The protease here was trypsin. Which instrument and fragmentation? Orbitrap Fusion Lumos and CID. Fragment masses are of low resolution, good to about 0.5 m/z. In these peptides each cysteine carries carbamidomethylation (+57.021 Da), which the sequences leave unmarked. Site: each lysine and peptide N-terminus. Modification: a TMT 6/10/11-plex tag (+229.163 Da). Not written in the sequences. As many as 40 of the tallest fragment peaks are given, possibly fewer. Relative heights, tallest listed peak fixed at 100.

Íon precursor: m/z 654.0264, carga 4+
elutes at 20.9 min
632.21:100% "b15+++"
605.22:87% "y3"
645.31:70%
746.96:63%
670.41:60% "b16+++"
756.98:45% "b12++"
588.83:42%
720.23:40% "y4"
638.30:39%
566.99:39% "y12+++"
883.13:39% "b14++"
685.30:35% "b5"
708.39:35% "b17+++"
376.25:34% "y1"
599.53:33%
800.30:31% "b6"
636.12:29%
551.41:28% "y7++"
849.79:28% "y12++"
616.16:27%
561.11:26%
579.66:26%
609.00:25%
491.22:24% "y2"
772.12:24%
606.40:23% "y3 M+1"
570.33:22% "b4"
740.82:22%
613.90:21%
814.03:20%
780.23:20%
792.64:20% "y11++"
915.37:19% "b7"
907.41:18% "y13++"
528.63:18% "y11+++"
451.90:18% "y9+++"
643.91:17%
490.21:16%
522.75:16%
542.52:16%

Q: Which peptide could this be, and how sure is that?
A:
1) APTADDDDDDHDDHEDNDK: 0.99